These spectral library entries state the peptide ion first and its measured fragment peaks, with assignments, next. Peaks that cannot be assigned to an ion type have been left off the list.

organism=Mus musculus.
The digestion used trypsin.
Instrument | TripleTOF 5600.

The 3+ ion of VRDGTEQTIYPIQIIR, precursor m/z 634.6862
120.081 (38)(b2-NH3^2)  136.077 (57)(immonium Y)  175.117 (24)(y1)
239.149 (22)(b2-NH3)  339.204 (60)(PIQ internal)  452.288 (27)(PIQI internal)
529.353 (19)(y4)  642.426 (24)(y5)  658.321 (33)(b6)
722.456 (20)(y6-NH3)  739.481 (100)(y6)  786.371 (34)(b7)
869.401 (64)(b8-H2O)  887.436 (34)(b8)  902.559 (74)(y7)
Chance of being right: 99%

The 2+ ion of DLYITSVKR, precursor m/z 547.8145
136.076 (71)(immonium Y)  175.118 (36)(y1)  201.124 (100)(a2)
229.120 (40)(b2)  249.160 (31)(LY-CO internal)  277.155 (9)(LY internal)
286.188 (21)(y2-NH3)  392.182 (18)(b3)  402.281 (10)(y3)
489.318 (19)(y4)  572.340 (9)(y5-H2O)  573.329 (10)(y5-NH3)
590.355 (92)(y5)  685.425 (8)(y6-H2O)  703.437 (68)(y6)
866.500 (46)(y7)
Chance of being right: 99%

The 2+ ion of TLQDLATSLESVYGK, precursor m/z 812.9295
129.101 (48)(y1-H2O)  187.143 (96)(a2)  215.142 (71)(b2)
357.176 (100)(LQD internal)  367.192 (33)(y3)  440.216 (31)(b4-H2O)
458.224 (39)(b4)  682.336 (52)(y6)  795.413 (33)(y7)
882.460 (37)(y8)  983.486 (48)(y9)  1054.545 (77)(y10)
Chance of being right: 99%